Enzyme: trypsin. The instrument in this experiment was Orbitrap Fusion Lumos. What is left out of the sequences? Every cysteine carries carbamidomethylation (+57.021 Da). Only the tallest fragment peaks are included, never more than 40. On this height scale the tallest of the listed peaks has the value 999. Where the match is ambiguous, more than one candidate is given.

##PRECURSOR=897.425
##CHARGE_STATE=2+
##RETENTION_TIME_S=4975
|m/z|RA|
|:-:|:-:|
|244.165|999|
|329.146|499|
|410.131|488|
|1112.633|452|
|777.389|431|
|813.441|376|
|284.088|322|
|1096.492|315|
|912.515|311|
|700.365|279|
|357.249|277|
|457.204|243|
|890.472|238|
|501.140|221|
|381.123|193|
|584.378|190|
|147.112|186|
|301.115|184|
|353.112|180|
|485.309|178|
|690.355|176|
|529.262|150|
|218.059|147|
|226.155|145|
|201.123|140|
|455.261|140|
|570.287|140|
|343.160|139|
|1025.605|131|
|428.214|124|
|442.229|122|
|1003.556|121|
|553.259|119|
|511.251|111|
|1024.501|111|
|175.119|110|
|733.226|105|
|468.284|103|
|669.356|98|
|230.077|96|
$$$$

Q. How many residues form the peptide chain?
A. Peptide length = 16 residues.

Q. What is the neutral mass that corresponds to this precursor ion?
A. Multiplying (m/z − 1.00728) by 2 gives a neutral mass of 1792.835 Da.

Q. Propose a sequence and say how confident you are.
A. EGDCGYSLVNDVQLPK (0.99)

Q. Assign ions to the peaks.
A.
244.165	y2+
329.146	int VND
1112.633	y10+
813.441	y7+
284.088	b3-H2O+
912.515	y8+
357.249	y3+
457.204	int NDVQ
501.140	b5-H2O+
381.123	int CGY
584.378	y5+
147.112	y1+
485.309	y4+
218.059	int CG
226.155	y2-H2O+
201.123	int SL
343.160	int DVQ
1025.605	y9+
428.214	int VNDV
442.229	int LVND
468.284	y4-NH3+
230.077	int ND

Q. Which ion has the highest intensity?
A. You are looking at y2+ at m/z 244.165, which corresponds to the last 2 residues (PK), charge 1+.